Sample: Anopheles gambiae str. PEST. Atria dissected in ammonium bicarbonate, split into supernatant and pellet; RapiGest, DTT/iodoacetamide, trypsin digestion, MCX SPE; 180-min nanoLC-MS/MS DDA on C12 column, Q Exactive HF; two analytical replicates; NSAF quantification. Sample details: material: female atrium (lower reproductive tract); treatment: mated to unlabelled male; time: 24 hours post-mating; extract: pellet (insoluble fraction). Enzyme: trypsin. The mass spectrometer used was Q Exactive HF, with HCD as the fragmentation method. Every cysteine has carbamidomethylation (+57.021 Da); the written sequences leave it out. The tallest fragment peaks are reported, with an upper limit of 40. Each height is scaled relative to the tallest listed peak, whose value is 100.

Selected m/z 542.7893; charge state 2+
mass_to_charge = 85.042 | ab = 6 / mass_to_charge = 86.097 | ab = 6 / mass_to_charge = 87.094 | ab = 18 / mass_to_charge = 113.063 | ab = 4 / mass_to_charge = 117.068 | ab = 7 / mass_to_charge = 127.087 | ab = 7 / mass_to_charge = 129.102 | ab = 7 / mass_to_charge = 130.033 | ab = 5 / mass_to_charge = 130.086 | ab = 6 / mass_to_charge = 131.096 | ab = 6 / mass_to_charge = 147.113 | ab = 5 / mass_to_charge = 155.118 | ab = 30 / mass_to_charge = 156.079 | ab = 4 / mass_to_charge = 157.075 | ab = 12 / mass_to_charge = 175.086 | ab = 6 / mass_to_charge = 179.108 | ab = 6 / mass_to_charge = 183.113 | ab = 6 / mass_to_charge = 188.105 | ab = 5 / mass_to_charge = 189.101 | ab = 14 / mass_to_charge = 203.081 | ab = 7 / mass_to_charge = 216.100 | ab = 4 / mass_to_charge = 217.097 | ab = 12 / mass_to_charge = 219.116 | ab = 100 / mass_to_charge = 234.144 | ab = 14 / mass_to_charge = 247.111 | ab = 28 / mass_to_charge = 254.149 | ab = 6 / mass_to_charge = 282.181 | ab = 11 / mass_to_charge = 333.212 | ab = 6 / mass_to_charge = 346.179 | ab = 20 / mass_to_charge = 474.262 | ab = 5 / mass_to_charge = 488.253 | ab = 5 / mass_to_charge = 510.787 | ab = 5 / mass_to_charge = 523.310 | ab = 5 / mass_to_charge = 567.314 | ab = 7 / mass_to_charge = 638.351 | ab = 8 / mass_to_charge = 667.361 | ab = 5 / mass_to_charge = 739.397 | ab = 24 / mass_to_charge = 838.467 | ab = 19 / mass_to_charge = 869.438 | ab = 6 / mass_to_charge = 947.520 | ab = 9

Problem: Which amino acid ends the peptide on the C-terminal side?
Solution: Lysine, symbol K.

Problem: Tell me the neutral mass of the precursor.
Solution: The expression (m/z − 1.00728) × 2 evaluates to 1083.564 Da.

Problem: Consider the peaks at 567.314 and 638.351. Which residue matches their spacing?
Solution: For a gap of 71.037, the match is alanine (A), with residue mass 71.037.

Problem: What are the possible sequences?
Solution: {"M(+15.99)VVTASFVSK": "99%"}

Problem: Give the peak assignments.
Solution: y1-H2O 129.102; y1-NH3 130.086; y1 147.113; b2-CH4SO 183.113; a2 219.116; y2 234.144; b2 247.111; b3-CH4SO 282.181; y3 333.212; b3 346.179; parent-CH4SO 2+ 510.787; y5 567.314; y6 638.351; y7 739.397; y8 838.467

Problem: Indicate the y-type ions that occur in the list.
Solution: y1, y2, y3, y5, y6, y7 and y8.